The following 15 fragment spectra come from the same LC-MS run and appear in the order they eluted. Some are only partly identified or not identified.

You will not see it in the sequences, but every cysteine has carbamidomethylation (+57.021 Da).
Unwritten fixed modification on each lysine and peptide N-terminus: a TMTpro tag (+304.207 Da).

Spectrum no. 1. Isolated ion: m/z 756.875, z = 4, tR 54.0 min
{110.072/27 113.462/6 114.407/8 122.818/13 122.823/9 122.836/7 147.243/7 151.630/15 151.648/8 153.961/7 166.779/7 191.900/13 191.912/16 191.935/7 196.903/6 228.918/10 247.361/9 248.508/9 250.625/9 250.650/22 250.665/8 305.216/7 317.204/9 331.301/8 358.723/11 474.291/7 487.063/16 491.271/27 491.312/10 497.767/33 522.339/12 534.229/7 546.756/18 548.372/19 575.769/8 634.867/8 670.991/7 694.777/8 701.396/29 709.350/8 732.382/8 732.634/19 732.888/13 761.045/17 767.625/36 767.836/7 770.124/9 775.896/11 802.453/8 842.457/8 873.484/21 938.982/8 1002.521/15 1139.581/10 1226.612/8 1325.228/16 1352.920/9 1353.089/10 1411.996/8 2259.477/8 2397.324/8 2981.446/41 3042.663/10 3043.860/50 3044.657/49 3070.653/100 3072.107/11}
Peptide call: RTAT(+79.97)YN(+0.98)GPPASPSLSHEATPLSQTR
Match confidence: 0.90
Fragment ions: 497.767 b6-H3PO4++, 701.396 y6, 110.072 imm(H), 873.484 y8, 732.634 precursor-H3PO4++++ isotope, 546.756 b6++, 1002.521 y9, 732.888 precursor-H3PO4++++ 2nd isotope, 358.723 b4-H3PO4++, 1139.581 y10, 317.204 b3++, 1226.612 y11, 732.382 precursor-H3PO4++++, 305.216 intact tag

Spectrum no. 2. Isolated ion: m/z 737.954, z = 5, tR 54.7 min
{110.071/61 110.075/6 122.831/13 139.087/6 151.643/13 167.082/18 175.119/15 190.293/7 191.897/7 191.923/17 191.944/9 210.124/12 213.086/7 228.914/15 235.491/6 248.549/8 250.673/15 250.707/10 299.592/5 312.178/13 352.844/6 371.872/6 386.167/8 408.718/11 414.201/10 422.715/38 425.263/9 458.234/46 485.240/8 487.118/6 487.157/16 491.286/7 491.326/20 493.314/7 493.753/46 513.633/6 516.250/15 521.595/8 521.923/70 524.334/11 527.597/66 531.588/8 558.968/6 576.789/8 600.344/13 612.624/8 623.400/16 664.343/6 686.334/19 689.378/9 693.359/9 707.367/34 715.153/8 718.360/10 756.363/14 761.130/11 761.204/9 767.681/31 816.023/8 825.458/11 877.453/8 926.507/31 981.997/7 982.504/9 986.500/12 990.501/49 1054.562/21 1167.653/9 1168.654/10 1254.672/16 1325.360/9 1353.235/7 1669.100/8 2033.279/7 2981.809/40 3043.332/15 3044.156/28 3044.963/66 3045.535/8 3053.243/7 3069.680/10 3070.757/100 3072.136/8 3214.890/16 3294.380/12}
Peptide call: SNSNHAAPSSNAS(+79.97)PPEGFASHSLQTSDVVIHR
Match confidence: 0.85
Alternatives: SNSNHAAPS(+79.97)SNASPPEGFASHSLQTSDVVIHR (0.10)
Fragment ions under the best match: 110.071 imm(H), 990.501 y18++, 493.753 b7++, 458.234 b6++, 422.715 b5++, 707.367 b4, 926.507 y8, 1054.562 y9, 686.334 b11++, 623.400 y5, 1254.672 y11, 175.119 y1, 756.363 b13-H3PO4++, 312.178 y2, 986.500 b7, 825.458 y7, 524.334 y4, 718.360 precursor-H3PO4^5, 414.201 b5-NH3++, 1168.654 y10 isotope, 982.504 y18-NH3++ isotope, 425.263 y3, 1167.653 y10, 386.167 internal PSSN, 485.240 b7-NH3++, 877.453 y16++, 576.789 b9-H2O++, 981.997 y18-NH3++

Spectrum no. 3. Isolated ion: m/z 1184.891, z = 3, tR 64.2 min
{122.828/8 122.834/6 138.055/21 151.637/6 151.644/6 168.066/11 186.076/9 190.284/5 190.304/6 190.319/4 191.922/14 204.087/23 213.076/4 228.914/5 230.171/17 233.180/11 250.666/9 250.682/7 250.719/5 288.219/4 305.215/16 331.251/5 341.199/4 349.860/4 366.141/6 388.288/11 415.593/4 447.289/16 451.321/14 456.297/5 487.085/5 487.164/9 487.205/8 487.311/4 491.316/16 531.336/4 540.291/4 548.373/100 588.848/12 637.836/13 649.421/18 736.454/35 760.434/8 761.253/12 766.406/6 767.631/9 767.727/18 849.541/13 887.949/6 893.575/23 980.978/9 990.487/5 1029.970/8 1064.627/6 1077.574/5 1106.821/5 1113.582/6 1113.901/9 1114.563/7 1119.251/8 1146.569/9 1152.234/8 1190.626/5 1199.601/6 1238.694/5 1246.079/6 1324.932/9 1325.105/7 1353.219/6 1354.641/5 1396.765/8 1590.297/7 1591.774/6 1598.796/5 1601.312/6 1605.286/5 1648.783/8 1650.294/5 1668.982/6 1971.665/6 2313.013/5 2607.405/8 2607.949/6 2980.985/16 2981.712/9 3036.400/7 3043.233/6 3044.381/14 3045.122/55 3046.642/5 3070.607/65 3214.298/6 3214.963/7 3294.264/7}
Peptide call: S(+79.97)KSPADS(+79.97)GNDQDAN(+0.98)GTSSSQLSTPK
Match confidence: 0.70
Alternatives: S(+79.97)KSPADS(+79.97)GN(+0.98)DQDANGTSSSQLSTPK (0.10); SKS(+79.97)PADS(+79.97)GNDQDANGTSSSQLSTPK via the M+1 peak (0.05)
Fragment ions under the best match: 548.373 y2, 736.454 y4, 893.575 b3-H3PO4, 649.421 y3, 305.215 intact tag, 447.289 b3-H3PO4++, 451.321 y1, 637.836 b6++, 849.541 y5, 588.848 b6-H3PO4++, 1152.234 precursor-H3PO4+++, 1029.970 b14-H3PO4++, 1396.765 y11, 1064.627 y7, 1238.694 y9

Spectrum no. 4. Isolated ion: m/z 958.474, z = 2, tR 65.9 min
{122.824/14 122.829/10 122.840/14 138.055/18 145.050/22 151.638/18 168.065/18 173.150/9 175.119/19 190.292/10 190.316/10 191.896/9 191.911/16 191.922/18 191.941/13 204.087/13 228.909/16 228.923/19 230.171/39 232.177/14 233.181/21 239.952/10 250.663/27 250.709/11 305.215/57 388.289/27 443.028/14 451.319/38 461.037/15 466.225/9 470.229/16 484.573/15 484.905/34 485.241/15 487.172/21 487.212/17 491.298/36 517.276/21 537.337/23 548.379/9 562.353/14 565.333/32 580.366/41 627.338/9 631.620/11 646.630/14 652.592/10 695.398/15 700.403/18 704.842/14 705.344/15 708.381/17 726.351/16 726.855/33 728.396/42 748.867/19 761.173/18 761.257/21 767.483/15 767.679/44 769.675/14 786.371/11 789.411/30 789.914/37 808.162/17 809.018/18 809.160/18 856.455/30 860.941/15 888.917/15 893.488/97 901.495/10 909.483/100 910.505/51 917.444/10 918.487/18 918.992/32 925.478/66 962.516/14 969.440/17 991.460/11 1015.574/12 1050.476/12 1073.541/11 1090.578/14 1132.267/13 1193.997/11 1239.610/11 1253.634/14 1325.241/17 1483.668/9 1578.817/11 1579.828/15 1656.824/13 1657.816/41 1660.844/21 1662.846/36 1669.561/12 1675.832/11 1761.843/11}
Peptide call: PYYQS(+79.97)PTDEK
Match confidence: 0.99
Fragment ions: 909.483 precursor-H3PO4++, 893.488 y5, 925.478 b5-H3PO4, 305.215 intact tag, 728.396 b3, 580.366 y2, 451.319 y1, 565.333 b2, 856.455 b4, 537.337 a2, 700.403 a3, 695.398 y3, 1253.634 y8-H3PO4, 1090.578 y7-H3PO4, 962.516 y6-H3PO4, 562.353 y2-H2O

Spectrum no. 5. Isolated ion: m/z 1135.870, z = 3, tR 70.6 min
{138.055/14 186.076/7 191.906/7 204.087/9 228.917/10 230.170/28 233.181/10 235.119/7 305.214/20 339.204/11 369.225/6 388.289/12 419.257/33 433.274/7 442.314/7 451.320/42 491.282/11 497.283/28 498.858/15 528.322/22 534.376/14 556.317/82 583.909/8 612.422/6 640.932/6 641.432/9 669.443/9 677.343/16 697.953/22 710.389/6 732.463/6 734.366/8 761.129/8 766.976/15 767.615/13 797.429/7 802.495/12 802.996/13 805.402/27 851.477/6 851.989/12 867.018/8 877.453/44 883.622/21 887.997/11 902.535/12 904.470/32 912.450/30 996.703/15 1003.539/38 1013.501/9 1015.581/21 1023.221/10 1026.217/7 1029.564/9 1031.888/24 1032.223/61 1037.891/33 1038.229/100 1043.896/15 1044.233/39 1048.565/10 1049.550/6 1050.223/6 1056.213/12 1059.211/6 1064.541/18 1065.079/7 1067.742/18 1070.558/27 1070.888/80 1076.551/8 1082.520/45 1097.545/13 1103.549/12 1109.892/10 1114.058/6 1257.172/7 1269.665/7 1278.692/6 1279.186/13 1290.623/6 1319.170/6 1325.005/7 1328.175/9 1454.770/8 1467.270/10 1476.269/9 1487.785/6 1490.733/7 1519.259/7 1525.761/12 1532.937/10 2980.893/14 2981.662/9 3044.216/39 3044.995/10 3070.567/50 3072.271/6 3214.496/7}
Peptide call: NHPGSDTS(+79.97)PEAEAS(+79.97)S(+79.97)GGGGVALKK
Match confidence: 0.95
Fragment ions: 556.317 b2, 1082.520 b8-H3PO4, 451.320 y1, 419.257 b1, 912.450 b6, 697.953 y9++, 528.322 a2, 883.622 y2, 305.214 intact tag, 1067.742 y4, 498.858 y3++, 996.703 y3, 534.376 y4++, 669.443 y8++, 1013.501 b7, 641.432 y7++ isotope, 583.909 y5++, 442.314 y2++, 797.429 b5, 640.932 y7++, 851.477 y12-H3PO4++, 612.422 y6++, 710.389 b4, 732.463 y10-H3PO4++

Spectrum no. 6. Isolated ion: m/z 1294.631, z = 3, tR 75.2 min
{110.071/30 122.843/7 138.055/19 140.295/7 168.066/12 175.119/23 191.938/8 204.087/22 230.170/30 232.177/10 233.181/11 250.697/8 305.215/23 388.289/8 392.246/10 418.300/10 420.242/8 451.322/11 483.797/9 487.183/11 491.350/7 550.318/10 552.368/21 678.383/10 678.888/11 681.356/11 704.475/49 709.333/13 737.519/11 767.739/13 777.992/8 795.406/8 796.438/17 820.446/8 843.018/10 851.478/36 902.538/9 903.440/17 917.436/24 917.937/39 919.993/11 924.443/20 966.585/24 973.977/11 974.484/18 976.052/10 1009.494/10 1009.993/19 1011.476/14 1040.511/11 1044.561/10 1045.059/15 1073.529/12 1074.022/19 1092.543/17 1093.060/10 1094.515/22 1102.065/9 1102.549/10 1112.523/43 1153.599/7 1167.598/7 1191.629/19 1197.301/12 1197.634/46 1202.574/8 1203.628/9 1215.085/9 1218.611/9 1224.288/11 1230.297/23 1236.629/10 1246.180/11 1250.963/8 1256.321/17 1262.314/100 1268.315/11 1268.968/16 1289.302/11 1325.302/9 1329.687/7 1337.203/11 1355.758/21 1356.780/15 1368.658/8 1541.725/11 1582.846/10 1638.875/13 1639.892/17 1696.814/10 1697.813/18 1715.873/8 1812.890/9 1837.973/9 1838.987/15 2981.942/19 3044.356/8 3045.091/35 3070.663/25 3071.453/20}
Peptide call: SASMNESTPTGITDHIAQGPEPNLEES(+79.97)PKR
Match confidence: 0.99
Fragment ions: 704.475 y3, 1112.523 b8, 917.937 b15++ isotope, 110.071 imm(H), 917.436 b15++, 305.215 intact tag, 175.119 y1, 1094.515 b8-H2O, 1355.758 y9-H3PO4, 924.443 b6, 1074.022 b18++ isotope, 1009.993 b17++ isotope, 1697.813 b14 isotope, 974.484 b16++ isotope, 1639.892 y12-H3PO4 isotope, 1045.059 y16-H3PO4++ isotope, 1838.987 y14-H3PO4 isotope, 1011.476 b7, 1638.875 y12-H3PO4, 1073.529 b18++, 678.888 y9-H3PO4++ isotope, 973.977 b16++, 681.356 b4, 1696.814 b14, 678.383 y9-H3PO4++, 1044.561 y16-H3PO4++, 392.246 b1, 550.318 b3, 1009.494 b17++, 1837.973 y14-H3PO4, 902.538 y5-H3PO4, 1215.085 b21++, 1368.658 b24-NH3++, 795.406 b5

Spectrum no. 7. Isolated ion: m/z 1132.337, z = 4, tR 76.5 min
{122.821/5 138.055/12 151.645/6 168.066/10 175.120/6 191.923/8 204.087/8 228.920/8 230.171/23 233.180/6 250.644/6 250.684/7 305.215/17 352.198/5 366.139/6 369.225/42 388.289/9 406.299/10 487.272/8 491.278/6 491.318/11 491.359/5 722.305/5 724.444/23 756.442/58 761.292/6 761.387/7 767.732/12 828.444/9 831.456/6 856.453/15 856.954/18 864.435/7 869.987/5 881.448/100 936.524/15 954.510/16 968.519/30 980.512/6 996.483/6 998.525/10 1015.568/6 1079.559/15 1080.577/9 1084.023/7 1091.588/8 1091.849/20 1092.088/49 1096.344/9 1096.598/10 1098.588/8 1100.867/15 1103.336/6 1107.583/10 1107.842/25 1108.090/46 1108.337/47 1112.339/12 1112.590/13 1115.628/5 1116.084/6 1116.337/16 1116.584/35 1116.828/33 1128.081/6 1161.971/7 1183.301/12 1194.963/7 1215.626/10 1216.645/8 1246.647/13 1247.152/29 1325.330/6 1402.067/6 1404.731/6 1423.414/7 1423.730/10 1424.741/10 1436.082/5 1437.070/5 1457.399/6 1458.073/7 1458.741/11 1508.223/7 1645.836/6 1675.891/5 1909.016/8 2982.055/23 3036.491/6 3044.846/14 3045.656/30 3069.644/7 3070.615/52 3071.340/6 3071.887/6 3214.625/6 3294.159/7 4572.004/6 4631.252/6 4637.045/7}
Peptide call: GEAM(+15.99)ATVVKPEES(+79.97)PAEVTSPVGPEKDPGSAAEPPR via the M+1 peak
Match confidence: 0.90
Fragment ions: 881.448 b6, 756.442 b9++, 1108.337 precursor-H3PO4++++ 3rd isotope, 1108.090 precursor-H3PO4++++ 2nd isotope, 369.225 y3, 1116.584 precursor-CH4SO++++ 2nd isotope, 1116.828 precursor-CH4SO++++ 3rd isotope, 968.519 b13-H3PO4++, 1247.152 y22++ isotope, 1107.842 precursor-H3PO4++++ isotope, 856.954 y14++ isotope, 305.215 intact tag, 1116.337 precursor-CH4SO++++ isotope, 954.510 y16++, 1079.559 b8, 856.453 y14++, 1246.647 y22++, 1458.741 y26-H3PO4++, 1215.626 b17++, 1107.583 precursor-H3PO4++++, 1909.016 y31++, 864.435 y9-NH3, 980.512 b7, 1116.084 precursor-CH4SO++++, 996.483 y10, 175.120 y1, 491.278 b2, 352.198 y3-NH3

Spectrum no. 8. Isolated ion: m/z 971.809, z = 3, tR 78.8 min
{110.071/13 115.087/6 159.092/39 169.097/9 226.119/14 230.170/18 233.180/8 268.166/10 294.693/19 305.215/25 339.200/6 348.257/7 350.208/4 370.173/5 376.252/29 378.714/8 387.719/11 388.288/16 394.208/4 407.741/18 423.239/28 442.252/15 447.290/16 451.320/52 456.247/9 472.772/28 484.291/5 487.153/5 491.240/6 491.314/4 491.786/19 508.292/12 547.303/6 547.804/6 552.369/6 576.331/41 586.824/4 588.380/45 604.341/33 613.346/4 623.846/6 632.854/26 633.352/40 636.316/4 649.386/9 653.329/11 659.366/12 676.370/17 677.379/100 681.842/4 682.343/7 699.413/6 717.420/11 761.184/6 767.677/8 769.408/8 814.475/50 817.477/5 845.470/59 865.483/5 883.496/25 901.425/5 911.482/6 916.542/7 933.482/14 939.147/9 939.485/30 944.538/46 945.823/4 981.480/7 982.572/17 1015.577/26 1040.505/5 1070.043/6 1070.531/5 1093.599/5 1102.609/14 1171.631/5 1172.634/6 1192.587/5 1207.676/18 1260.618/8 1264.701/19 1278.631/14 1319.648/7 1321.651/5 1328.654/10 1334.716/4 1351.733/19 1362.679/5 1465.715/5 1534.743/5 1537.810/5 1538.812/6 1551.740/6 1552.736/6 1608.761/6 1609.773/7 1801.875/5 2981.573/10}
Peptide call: AAGS(+79.97)LLTDECRTLQNCETGK via the M+1 peak
Match confidence: 0.35
Fragment ions: 451.320 y1, 376.252 b1, 1015.577 b8-H3PO4, 305.215 intact tag, 447.290 b2, 348.257 a1, 491.314 y2-NH3

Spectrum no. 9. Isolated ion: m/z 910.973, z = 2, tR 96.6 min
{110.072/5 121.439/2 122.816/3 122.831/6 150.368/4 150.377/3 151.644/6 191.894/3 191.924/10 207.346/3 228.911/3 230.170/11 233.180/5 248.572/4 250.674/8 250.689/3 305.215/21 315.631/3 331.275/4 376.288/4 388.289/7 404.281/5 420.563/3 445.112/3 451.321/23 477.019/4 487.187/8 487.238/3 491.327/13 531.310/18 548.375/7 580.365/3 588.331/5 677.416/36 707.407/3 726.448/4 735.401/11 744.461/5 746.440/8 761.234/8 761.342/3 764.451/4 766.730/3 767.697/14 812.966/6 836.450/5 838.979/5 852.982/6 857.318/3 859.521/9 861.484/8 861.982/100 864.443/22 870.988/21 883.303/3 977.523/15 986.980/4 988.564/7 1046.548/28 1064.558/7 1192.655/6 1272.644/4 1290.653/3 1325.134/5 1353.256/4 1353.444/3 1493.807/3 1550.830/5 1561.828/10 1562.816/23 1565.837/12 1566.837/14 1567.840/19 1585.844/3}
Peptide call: PEGFEIS(+79.97)PEK
Match confidence: 0.99
Fragment ions: 861.982 precursor-H3PO4++, 677.416 y3, 1046.548 b7-H3PO4, 451.321 y1, 864.443 b5, 305.215 intact tag, 531.310 b2, 977.523 b6, 735.401 b4, 859.521 y5-H3PO4, 746.440 y4-H3PO4, 988.564 y6-H3PO4, 1192.655 y8-H3PO4, 588.331 b3, 836.450 a5, 1272.644 b9-H3PO4, 580.365 y2, 707.407 a4

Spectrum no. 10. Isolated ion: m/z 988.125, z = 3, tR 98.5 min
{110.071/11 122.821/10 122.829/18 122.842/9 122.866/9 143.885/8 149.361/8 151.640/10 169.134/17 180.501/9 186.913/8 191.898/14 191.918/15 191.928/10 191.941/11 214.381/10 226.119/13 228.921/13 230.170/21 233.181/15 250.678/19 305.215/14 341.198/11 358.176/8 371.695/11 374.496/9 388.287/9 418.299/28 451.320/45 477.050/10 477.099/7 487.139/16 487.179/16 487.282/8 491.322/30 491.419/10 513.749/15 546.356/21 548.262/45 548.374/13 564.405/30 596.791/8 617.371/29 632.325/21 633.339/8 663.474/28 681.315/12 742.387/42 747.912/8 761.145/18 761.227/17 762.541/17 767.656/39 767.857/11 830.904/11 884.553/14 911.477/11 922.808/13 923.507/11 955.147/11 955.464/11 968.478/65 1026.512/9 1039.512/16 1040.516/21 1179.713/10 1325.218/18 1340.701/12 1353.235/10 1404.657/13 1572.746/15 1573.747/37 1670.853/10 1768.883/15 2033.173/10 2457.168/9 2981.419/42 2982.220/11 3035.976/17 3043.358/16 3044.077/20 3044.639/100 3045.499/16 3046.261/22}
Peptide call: SRS(+79.97)PVDS(+79.97)PVPASMFAPEPSSPGAAR via the M+1 peak
Match confidence: 0.70
Alternatives: S(+79.97)RSPVDS(+79.97)PVPASMFAPEPSSPGAAR via the M+1 peak (0.15)
Fragment ions under the best match: 968.478 y10, 548.262 b7-H3PO4++, 742.387 y8, 1573.747 y16 isotope, 617.371 b3-H3PO4, 1040.516 y11 isotope, 1039.512 y11, 513.749 b6++, 1768.883 y18, 1572.746 y16, 305.215 intact tag, 226.119 internal PGA, 1404.657 y14, 911.477 b5, 371.695 y8++, 596.791 b8-H3PO4++, 358.176 b3++

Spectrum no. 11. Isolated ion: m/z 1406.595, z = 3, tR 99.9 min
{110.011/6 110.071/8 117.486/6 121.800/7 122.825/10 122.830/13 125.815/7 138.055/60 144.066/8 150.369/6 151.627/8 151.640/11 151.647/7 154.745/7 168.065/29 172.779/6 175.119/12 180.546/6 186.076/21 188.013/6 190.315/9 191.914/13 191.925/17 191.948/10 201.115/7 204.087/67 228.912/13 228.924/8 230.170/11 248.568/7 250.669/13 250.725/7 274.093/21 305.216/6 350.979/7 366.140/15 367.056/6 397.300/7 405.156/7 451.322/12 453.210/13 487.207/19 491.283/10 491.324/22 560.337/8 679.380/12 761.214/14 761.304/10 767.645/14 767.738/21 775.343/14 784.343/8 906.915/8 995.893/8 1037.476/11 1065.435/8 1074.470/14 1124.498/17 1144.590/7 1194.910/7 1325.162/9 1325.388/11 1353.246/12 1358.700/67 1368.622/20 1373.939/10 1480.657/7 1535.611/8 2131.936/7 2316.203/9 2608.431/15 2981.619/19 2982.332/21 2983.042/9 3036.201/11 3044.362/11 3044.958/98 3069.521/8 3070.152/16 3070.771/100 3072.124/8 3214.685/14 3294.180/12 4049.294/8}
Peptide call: SSSCSSHSPCVSPFCPPESQDGS(+79.97)PCSTEDLLYDR via the M+1 peak
Match confidence: 0.80
Alternatives: SSSCSSHSPCVS(+79.97)PFCPPESQDGSPCSTEDLLYDR via the M+1 peak (0.05)
Fragment ions under the best match: 1368.622 y11, 1124.498 b8, 1074.470 b17-H2O++, 775.343 b12-H2O++, 453.210 y3, 679.380 y5, 175.119 y1, 1037.476 b7, 1535.611 y12, 784.343 b12++, 110.071 imm(H), 1480.657 b11, 305.216 intact tag

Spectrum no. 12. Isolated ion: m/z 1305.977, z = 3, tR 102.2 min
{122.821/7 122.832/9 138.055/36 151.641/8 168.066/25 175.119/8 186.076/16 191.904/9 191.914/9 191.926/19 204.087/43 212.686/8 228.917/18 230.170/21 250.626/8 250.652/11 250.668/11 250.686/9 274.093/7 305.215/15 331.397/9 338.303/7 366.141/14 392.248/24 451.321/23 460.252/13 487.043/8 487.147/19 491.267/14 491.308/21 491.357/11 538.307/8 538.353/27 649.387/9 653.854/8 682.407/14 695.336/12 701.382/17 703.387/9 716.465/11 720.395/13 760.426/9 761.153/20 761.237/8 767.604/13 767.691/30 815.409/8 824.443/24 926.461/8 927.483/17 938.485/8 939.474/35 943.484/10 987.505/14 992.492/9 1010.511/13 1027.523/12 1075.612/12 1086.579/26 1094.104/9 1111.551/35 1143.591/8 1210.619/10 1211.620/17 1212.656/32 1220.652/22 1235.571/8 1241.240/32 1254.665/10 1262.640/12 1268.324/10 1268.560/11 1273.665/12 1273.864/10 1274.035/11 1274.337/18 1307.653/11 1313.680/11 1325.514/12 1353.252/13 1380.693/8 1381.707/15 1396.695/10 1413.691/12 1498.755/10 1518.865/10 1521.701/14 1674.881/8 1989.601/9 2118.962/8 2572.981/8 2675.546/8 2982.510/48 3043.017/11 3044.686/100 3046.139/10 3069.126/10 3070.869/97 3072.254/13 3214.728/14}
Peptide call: RGSDELLSGSVLS(+79.97)SPNSNM(+15.99)SGMVVTAN(+0.98)GNDSK
Match confidence: 0.90
Fragment ions: 939.474 y6, 1111.551 y8, 538.353 y2, 824.443 y5, 451.321 y1, 305.215 intact tag, 720.395 b4, 1010.511 y7, 1075.612 b7, 250.668 b2-H2O++, 1518.865 b12, 1210.619 y9, 703.387 b11++, 992.492 b16++, 538.307 b7++, 1674.881 b14-H3PO4, 926.461 b15-H2O++, 653.854 b10++

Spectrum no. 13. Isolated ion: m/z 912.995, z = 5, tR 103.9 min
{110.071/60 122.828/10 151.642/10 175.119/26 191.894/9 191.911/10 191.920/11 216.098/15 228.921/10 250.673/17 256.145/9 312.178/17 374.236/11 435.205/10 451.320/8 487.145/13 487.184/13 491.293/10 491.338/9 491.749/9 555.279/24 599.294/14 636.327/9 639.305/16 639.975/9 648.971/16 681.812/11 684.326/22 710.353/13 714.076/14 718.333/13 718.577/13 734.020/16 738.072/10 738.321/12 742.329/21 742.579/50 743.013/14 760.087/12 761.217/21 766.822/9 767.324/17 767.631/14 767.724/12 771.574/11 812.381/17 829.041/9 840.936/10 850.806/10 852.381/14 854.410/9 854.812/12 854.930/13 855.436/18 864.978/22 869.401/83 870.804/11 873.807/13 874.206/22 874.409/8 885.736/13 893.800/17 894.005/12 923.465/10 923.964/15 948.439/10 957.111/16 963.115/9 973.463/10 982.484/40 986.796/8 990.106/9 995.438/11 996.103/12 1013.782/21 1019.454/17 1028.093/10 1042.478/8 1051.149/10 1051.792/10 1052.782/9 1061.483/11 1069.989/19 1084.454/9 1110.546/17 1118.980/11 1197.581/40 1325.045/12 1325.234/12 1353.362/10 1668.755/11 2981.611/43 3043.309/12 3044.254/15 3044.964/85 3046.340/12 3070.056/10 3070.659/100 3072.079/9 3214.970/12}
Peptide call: S(+79.97)ASQDRLEDVTT(+79.97)HHPWPCS(+79.97)TSQDALSQLGQEGWHR
Match confidence: 0.10
Alternatives: S(+79.97)ASQDRLEDVTT(+79.97)HHPWPCSTS(+79.97)QDALSQLGQEGWHR (0.10); S(+79.97)AS(+79.97)QDRLEDVTTHHPWPCS(+79.97)TSQDALSQLGQEGWHR (0.10); S(+79.97)ASQDRLEDVT(+79.97)THHPWPCS(+79.97)TSQDALSQLGQEGWHR (0.10)
Fragment ions under the best match: 869.401 y7, 110.071 imm(H), 1197.581 y10, 982.484 y8, 175.119 y1, 555.279 y4, 684.326 y5, 1069.989 y19-H3PO4++, 1110.546 y9, 812.381 y6, 312.178 y2, 852.381 y7-NH3, 599.294 y10++, 1118.980 y19++, 435.205 y7++, 491.749 y8++

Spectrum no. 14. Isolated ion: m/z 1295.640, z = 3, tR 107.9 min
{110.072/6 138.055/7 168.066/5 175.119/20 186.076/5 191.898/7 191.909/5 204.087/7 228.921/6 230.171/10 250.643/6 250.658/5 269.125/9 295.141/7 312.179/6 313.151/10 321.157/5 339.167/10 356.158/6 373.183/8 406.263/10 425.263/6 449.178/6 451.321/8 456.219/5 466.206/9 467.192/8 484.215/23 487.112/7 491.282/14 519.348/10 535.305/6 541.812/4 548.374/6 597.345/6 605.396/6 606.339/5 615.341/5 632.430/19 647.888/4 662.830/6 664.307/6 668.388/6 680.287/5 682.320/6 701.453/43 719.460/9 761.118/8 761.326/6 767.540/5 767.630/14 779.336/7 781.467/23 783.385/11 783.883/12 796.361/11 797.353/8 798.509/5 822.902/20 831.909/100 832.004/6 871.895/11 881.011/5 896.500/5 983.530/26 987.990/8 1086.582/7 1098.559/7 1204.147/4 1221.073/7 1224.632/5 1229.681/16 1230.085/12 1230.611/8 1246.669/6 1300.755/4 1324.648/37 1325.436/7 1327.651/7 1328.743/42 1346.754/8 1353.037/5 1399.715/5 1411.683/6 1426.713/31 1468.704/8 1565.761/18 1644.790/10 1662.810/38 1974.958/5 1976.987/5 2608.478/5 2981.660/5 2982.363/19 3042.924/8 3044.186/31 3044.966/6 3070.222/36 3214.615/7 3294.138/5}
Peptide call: TLLS(+79.97)PGGSTEVPGNSQPTNPPGSPEDSDLATALHR via the M+1 peak
Match confidence: 0.35
Alternatives: TLLSPGGS(+79.97)TEVPGNSQPTNPPGSPEDSDLATALHR via the M+1 peak (0.35); TLLSPGGS(+79.97)TEVPGN(+0.98)SQPTNPPGSPEDSDLATALHR (0.10); TLLSPGGST(+79.97)EVPGNSQPTNPPGSPEDSDLATALHR via the M+1 peak (0.05)
Fragment ions under the best match: 831.909 y16++, 701.453 b4-H3PO4, 1328.743 b11-H3PO4, 1662.810 y16, 1324.648 y12, 1426.713 b11, 983.530 y9, 484.215 internal PGNSQ, 781.467 y7, 822.902 y16-H2O++, 175.119 y1, 632.430 b3, 1565.761 y15, 1229.681 b10-H3PO4, 783.883 y15++ isotope, 783.385 y15++, 406.263 b1, 339.167 internal PPGS, 1644.790 y16-H2O, 313.151 internal SQP, 519.348 b2, 269.125 internal PGN, 1468.704 y14, 987.990 y19++, 1098.559 y10, 295.141 internal SQP-H2O, 1221.073 y24-NH3++, 1327.651 b10, 425.263 y3, 662.830 y12++, 312.179 y2, 597.345 y5, 668.388 y6, 110.072 imm(H), 1411.683 y13, 356.158 internal PGNS, 1974.958 y19, 798.509 b5-H3PO4, 896.500 y8

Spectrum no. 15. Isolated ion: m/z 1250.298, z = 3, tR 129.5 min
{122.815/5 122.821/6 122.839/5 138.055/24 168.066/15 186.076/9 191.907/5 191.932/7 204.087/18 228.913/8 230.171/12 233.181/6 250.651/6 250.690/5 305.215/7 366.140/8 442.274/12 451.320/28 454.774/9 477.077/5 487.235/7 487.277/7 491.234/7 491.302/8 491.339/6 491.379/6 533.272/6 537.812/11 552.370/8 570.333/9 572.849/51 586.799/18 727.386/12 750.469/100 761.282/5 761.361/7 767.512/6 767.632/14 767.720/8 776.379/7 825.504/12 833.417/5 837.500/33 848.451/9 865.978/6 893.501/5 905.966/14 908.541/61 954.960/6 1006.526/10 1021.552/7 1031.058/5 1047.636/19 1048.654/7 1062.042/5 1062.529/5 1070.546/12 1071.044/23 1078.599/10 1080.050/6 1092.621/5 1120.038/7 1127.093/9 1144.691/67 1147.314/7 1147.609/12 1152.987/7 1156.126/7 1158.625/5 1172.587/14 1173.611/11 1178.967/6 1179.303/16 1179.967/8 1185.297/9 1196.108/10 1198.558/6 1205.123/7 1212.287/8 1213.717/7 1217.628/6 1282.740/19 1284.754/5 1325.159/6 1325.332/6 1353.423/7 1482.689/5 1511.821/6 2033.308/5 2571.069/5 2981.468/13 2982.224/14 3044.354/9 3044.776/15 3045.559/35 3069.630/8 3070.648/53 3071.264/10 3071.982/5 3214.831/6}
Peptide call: HQVRT(+79.97)PS(+79.97)PLALEDTVELSS(+79.97)PPLSPTTK
Match confidence: 0.95
Fragment ions: 750.469 y4, 1144.691 y8, 908.541 b5-H3PO4, 572.849 y8++, 837.500 y5, 451.320 y1, 1071.044 b16-H3PO4++ isotope, 1047.636 y7, 586.799 b7-H3PO4++, 905.966 b13-H3PO4++, 1172.587 b7-H3PO4, 442.274 b1, 727.386 b10-H3PO4++, 1070.546 b16-H3PO4++, 825.504 b4, 1006.526 b5, 1127.093 b17-H3PO4++, 454.774 b5-H3PO4++, 570.333 b2, 848.451 b12-H3PO4++, 552.370 y2, 305.215 intact tag, 776.379 b10++, 1213.717 y9-H3PO4, 1217.628 precursor-H3PO4+++, 954.960 b13++, 1511.821 y11

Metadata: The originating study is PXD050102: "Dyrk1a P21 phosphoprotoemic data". This sample is of Mus musculus origin. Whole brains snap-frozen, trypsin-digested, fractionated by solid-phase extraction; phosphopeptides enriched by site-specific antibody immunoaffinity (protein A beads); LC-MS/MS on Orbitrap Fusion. Proteins were proteolysed with trypsin. MS instrument: Orbitrap Fusion | fragmentation: HCD.